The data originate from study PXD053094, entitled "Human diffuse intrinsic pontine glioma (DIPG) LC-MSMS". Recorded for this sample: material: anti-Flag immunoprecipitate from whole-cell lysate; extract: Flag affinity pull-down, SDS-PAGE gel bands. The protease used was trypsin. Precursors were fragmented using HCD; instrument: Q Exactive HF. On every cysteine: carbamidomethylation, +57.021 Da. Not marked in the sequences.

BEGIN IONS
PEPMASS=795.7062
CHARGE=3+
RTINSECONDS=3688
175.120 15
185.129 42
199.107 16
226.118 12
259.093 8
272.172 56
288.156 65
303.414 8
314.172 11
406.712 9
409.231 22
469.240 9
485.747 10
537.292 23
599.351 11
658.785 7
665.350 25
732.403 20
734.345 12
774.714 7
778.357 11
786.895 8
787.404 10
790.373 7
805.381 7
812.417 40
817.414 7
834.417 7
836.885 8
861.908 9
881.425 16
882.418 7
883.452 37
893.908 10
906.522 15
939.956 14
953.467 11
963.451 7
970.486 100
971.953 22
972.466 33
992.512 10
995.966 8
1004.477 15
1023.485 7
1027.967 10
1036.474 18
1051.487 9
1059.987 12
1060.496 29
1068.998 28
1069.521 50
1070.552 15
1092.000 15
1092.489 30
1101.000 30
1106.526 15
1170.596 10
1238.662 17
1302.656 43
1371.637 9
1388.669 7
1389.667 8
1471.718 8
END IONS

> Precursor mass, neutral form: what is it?
2384.097 Da, the result of (m/z minus 1.00728) times 3.

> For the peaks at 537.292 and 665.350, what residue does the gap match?
The spacing comes out at 128.058. That corresponds to glutamine (Q), residue mass 128.059.

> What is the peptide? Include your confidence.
{"AIEEGVNHM[+15.9949]W[+31.9898]TVSAFQQHPR": "85%"}

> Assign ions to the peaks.
175.12	y(1)
185.13	b(2)
259.09	int. EE
272.17	y(2)
288.16	int. TVS
314.17	b(3)
406.71	y(6)++
409.23	y(3)
485.75	y(8)++
537.29	y(4)
658.79	b(11)++
665.35	y(5)
812.42	y(6)
836.89	y(13)++
861.91	y(14)-CH4SO++
883.45	y(7)
893.91	y(14)++
939.96	y(16)-CH4SO++
953.47	y(8)-NH3
970.49	y(8)
971.95	y(16)++
1004.48	y(17)-CH4SO++
1027.97	y(17)-NH3++
1036.47	y(17)++
1069.00	y(18)-CH4SO++
1092.00	y(18)-H2O++
1092.49	y(18)-NH3++
1101.00	y(18)++
1170.60	y(10)
1371.64	y(11)-NH3
1388.67	y(11)
1389.67	y(11) iso1
1471.72	y(12)-CH4SO

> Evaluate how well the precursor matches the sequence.
We calculate m/z 795.7062, so the error is 0.0 ppm.

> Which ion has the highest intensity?
The ion observed at m/z 970.486 is y(8). It represents the last 8 residues (SAFQQHPR), charge 1+.

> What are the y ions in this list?
y1, y2, y3, y4, y5, y6, y7, y8, y10, y11, y13, y14, y16, y17 and y18.

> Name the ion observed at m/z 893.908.
Peak m/z 893.908 -> y(14)++: the last 14 residues (NHMWTVSAFQQHPR), charge 2+.